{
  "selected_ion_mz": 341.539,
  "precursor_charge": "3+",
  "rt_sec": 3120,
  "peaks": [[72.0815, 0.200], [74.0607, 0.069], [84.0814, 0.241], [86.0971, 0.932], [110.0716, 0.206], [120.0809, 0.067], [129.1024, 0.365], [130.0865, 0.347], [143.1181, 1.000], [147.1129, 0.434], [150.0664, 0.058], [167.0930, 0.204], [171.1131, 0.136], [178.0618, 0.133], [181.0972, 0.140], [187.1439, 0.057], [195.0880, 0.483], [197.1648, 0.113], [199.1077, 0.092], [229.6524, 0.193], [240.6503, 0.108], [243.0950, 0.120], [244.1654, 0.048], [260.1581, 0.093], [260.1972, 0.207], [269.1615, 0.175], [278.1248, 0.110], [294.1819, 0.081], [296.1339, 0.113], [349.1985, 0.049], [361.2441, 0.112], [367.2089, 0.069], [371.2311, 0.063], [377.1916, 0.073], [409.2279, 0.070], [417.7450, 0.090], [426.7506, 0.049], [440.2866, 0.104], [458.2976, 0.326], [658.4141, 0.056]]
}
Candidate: GLGHTVPTLK
Estimated confidence: very strong
Other contenders: nothing close
Molecular formula: C46H79N13O13
Calculated mass: 1021.5920 Da
Matched intensity: 82%
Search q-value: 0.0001
Protein's organism: Caenorhabditis elegans
Order not shown by the fragments: G1-L2, G3-H4, T5-V6
Peak annotations:
ion	m/z
Imm-V	72.08
y1++	74.06
Imm-K-NH3	84.08
Imm-L/I	86.10
Imm-H	110.07
y1-H2O+	129.10
y1-NH3+	130.09
a2+	143.12
y1+	147.11
internal-GH-CO	167.09
b2+	171.11
internal-PT-H2O	181.10
internal-GH	195.09
internal-PT	199.11
y4++	229.65
y2+	260.20
internal-GHT-H2O	278.12
internal-GHT	296.13
y3+	361.24
y8-H2O++	417.75
y8++	426.75
y4-H2O+	440.29
y4+	458.30
y6+	658.41

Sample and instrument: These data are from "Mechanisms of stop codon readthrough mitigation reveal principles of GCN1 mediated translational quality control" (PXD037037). Organisms in this study: Caenorhabditis elegans and Homo sapiens. Protein digestion was performed with trypsin. MS/MS on Q Exactive HF, fragmentation by HCD.